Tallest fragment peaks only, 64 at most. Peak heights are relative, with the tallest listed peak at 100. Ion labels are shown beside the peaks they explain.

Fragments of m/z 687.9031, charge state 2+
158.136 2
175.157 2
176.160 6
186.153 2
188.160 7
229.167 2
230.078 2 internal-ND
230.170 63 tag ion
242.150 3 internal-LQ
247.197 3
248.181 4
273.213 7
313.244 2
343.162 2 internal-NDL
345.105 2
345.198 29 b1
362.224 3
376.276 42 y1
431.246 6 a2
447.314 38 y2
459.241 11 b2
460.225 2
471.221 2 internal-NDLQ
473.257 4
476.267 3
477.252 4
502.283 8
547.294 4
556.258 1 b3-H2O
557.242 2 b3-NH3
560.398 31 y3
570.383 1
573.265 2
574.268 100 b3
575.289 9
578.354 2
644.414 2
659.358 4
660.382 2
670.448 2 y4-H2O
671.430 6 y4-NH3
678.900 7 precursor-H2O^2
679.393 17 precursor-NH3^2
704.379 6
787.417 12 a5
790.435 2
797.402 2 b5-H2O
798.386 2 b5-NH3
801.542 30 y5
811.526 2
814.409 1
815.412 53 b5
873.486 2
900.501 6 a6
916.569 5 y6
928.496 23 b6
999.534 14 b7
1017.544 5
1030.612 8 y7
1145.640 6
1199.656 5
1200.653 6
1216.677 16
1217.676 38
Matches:
1. [+229.1629]-DNDLQLAK[+229.1629] | almost certain
Formula: C54[13C]8H105N13[15N]2O19; Theoretical neutral mass: 1373.7920 Da; Mass error: -0.3 ppm; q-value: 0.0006; Neutral mass: 1373.792 Da; Order taken from the database: L4-Q5

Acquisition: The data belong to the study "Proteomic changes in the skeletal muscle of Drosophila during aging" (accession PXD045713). Biological source: Drosophila melanogaster. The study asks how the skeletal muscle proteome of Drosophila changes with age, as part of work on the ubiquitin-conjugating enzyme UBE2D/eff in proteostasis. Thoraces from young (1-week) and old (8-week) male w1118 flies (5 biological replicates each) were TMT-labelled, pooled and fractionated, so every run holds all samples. Recorded for this sample: run type: fraction series; strain: w1118; material: thorax (skeletal muscle), male; mixed conditions: age 1 week and 8 weeks; fraction: 9. Proteolysis was carried out with trypsin. Note that the data were acquired on Orbitrap Fusion with HCD fragmentation.